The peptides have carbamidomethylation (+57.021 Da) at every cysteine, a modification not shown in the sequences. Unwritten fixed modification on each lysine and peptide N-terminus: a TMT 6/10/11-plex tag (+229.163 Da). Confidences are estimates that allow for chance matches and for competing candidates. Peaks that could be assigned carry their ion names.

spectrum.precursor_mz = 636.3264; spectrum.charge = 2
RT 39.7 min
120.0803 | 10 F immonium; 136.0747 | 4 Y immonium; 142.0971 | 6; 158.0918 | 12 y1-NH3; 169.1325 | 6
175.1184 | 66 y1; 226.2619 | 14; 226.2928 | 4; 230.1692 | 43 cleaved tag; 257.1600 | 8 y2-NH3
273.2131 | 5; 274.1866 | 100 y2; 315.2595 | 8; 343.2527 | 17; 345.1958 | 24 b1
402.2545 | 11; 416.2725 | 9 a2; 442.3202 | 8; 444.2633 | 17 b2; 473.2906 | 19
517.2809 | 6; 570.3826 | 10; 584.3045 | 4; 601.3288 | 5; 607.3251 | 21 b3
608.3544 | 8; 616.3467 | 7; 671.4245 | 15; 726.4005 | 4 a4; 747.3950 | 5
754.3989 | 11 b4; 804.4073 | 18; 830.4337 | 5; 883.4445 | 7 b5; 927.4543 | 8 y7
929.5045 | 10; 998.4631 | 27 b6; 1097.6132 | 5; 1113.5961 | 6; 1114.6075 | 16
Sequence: DVYFEDVR, confident, 99%
Calculated monoisotopic mass: 1270.6397 Da
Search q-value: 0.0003
Protein match: Eukaryotic elongation factor 2 kinase (EEF2K, O00418)
Protein's organism: Homo sapiens
Neutral mass: 1270.638 Da

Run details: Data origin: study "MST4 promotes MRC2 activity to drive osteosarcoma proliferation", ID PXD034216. This sample is of Homo sapiens origin. Sample details: strain: SaOS-2; material: osteosarcoma cells; tmt mix: MST4 overexpression and empty vector control, three replicates each. The enzyme used for digestion was trypsin. These are HCD spectra acquired on Orbitrap Fusion.